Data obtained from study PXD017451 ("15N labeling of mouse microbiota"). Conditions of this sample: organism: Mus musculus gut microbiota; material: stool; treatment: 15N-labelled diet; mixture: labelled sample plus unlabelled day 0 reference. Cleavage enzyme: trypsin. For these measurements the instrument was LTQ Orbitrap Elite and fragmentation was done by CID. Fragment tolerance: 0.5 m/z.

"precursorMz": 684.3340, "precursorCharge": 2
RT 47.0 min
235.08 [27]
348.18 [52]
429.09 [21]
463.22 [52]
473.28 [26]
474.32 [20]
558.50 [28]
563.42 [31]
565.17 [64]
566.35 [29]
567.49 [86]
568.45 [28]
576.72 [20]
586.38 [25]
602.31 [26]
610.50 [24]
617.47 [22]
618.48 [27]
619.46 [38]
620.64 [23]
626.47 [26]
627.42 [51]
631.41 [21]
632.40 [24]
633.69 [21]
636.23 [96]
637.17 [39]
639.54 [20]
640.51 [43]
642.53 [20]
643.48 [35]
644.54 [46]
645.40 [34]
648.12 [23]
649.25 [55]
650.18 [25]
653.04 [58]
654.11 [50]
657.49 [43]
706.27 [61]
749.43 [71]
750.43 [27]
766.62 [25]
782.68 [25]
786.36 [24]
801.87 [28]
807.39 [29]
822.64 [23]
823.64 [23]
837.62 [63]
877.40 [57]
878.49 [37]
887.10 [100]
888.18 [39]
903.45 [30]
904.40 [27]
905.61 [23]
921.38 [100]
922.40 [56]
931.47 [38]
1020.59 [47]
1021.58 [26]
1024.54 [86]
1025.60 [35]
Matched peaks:
m/z 473.28: b(4)-H2O
m/z 565.17: y(5)
m/z 566.35: y(5)+i
m/z 576.72: y(10)²⁺
m/z 602.31: b(5)-NH3
m/z 619.46: b(5)
m/z 627.42: y(11)²⁺
m/z 636.23: y(6)
m/z 637.17: y(6)+i
m/z 749.43: y(7)
m/z 750.43: y(7)+i
m/z 786.36: b(7)-NH3
m/z 877.40: y(8)
m/z 878.49: y(8)+i
m/z 1024.54: y(9)
m/z 1025.60: y(9)+i
Leading candidate: NTQFQLADMATK
Estimated confidence: confident
Error: -1.2 ppm | Matched intensity: 29% | Termini: one end was not made by the enzyme